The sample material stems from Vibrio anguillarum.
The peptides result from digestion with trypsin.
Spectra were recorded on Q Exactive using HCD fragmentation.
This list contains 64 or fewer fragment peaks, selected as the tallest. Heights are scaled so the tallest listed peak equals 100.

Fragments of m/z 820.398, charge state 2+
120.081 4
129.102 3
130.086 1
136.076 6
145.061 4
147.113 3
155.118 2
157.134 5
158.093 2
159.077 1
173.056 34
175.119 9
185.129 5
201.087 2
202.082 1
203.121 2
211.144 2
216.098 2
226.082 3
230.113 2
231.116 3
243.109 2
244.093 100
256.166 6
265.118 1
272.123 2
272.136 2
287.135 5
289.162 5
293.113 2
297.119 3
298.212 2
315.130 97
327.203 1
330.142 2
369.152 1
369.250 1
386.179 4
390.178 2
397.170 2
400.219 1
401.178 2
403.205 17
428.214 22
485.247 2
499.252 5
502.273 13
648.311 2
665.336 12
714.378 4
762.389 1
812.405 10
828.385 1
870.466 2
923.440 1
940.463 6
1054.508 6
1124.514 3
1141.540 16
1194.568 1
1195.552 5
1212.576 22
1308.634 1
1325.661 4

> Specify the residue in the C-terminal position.
R (arginine).

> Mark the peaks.
* 175.119 = y1
* 289.162 = y2
* 403.205 = y3
* 502.273 = y4
* 665.336 = y5
* 812.405 = y6
* 940.463 = y7
* 1054.508 = y8
* 1141.540 = y9
* 1212.576 = y10
* 1325.661 = y11
* 173.056 = b1
* 244.093 = b2
* 315.130 = b3
* 428.214 = b4
* 499.252 = b5
* 828.385 = b8
* 158.093 = y1-17
* 272.136 = y2-17
* 386.179 = y3-17
* 485.247 = y4-17
* 648.311 = y5-17
* 923.440 = y7-17
* 1124.514 = y9-17
* 1194.568 = y10-18
* 1195.552 = y10-17
* 1308.634 = y11-17
* 226.082 = b2-18
* 297.119 = b3-18
* 145.061 = a1
* 216.098 = a2
* 287.135 = a3
* 400.219 = a4
* 157.134 = internal-AI-28
* 159.077 = internal-AS
* 185.129 = internal-AI
* 202.082 = internal-SN
* 243.109 = internal-NQ
* 256.166 = internal-AAI
* 327.203 = internal-AAIA
* 330.142 = internal-SNQ
* 390.178 = internal-NQF
* 401.178 = internal-ASNQ
* 120.081 = imm F
* 136.076 = imm Y

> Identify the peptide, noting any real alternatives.
(carb)-EAAIASNQFYVNNR - 0.90

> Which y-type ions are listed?
y1, y2, y3, y4, y5, y6, y7, y8, y9, y10 and y11.

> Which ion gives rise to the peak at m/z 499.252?
m/z 499.252 corresponds to b5, i.e. the first 5 residues (EAAIA), charge 1+.

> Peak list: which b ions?
b1, b2, b3, b4, b5 and b8.